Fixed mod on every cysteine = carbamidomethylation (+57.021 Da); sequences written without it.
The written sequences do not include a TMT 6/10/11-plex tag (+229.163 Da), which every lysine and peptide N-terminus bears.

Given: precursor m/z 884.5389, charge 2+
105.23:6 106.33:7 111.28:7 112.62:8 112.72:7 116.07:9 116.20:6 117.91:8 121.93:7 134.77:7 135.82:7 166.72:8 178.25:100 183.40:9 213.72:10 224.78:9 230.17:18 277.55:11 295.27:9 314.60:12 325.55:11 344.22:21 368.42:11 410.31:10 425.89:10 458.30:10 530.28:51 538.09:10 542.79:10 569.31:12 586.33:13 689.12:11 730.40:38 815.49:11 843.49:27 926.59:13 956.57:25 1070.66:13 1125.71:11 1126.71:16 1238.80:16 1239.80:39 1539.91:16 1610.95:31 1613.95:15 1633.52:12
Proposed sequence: NADLSIIILPGVGTR
Confidence: 0.99
Modifications: only the fixed ones
Molecular formula: C76[13C]4H139N20[15N]O23
Mass error: +9.9 ppm
Intensity explained: 36%
Backbone bonds with an ion: 7 of 14
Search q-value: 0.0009
Protein match: 4-hydroxy-2-oxovalerate aldolase (Dhaf_1245, B8G187)
Observed mass: 1767.063 Da
Stretches of unproven order: A2-D3, P10-R15
Annotated peaks:
105.23 6 unknown
106.33 7 unknown
111.28 7 unknown
112.62 8 unknown
112.72 7 unknown
116.07 9 unknown
116.20 6 unknown
117.91 8 unknown
121.93 7 unknown
134.77 7 unknown
135.82 7 unknown
166.72 8 unknown
178.25 100 unknown
183.40 9 unknown
213.72 10 unknown
224.78 9 unknown
230.17 18 intact tag
277.55 11 unknown
295.27 9 unknown
314.60 12 unknown
325.55 11 unknown
344.22 21 b1
368.42 11 unknown
410.31 10 unknown
425.89 10 unknown
458.30 10 unknown
530.28 51 b3
538.09 10 unknown
542.79 10 unknown
569.31 12 y6-17
586.33 13 y6
689.12 11 unknown
730.40 38 b5
815.49 11 a6
843.49 27 b6
926.59 13 unknown
956.57 25 b7
1070.66 13 unknown
1125.71 11 y11
1126.71 16 y11 iso1
1238.80 16 y12
1239.80 39 unknown
1539.91 16 unknown
1610.95 31 unknown
1613.95 15 unknown
1633.52 12 unknown

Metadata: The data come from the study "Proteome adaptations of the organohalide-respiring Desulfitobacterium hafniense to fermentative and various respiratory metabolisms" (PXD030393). Source species: Desulfitobacterium hafniense DCB-2. Enzymatic digestion was performed using trypsin. Instrument: Orbitrap Fusion Lumos (fragmentation by HCD).